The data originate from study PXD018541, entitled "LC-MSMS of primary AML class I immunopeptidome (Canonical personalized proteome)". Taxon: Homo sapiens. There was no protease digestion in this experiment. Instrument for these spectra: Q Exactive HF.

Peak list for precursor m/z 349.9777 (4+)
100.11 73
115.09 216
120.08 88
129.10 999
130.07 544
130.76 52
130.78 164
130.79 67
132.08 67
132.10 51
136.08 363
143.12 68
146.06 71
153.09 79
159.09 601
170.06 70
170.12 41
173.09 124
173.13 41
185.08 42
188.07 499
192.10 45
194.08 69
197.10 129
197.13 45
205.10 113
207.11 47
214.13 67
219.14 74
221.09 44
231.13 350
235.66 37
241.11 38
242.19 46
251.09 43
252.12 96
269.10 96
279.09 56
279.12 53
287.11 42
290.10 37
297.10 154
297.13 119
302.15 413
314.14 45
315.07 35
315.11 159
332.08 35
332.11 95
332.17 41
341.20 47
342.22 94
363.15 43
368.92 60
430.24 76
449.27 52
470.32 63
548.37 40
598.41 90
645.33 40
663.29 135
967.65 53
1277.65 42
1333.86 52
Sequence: GRKKKKQLKPW 0.99
Modifications: none; Chemical formula: C65H113N21O13; Calculated monoisotopic mass: 1395.8827 Da; Share of listed intensity explained: 23%; Backbone bonds with an ion: 7 of 10; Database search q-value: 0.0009; Protein's organism: Homo sapiens; Order not shown by the fragments: G1-R2, K6-L8
Peak labels:
100.11 73 ?
115.09 216 ?
120.08 88 ?
129.10 999 ?
130.07 544 ?
130.76 52 ?
130.78 164 ?
130.79 67 ?
132.08 67 ?
132.10 51 ?
136.08 363 ?
143.12 68 ?
146.06 71 ?
153.09 79 ?
159.09 601 immonium W
170.06 70 ?
170.12 41 ?
173.09 124 ?
173.13 41 ?
185.08 42 ?
188.07 499 ?
192.10 45 ?
194.08 69 ?
197.10 129 b2-NH3
197.13 45 ?
205.10 113 y1
207.11 47 y3-NH3++
214.13 67 b2
219.14 74 ?
221.09 44 ?
231.13 350 ?
235.66 37 b4++
241.11 38 ?
242.19 46 ?
251.09 43 ?
252.12 96 ?
269.10 96 ?
279.09 56 ?
279.12 53 ?
287.11 42 ?
290.10 37 ?
297.10 154 ?
297.13 119 ?
302.15 413 y2
314.14 45 ?
315.07 35 ?
315.11 159 ?
332.08 35 ?
332.11 95 ?
332.17 41 ?
341.20 47 ?
342.22 94 b3
363.15 43 ?
368.92 60 ?
430.24 76 y3
449.27 52 ?
470.32 63 b4
548.37 40 b9++
598.41 90 b5
645.33 40 ?
663.29 135 ?
967.65 53 b8
1277.65 42 ?
1333.86 52 ?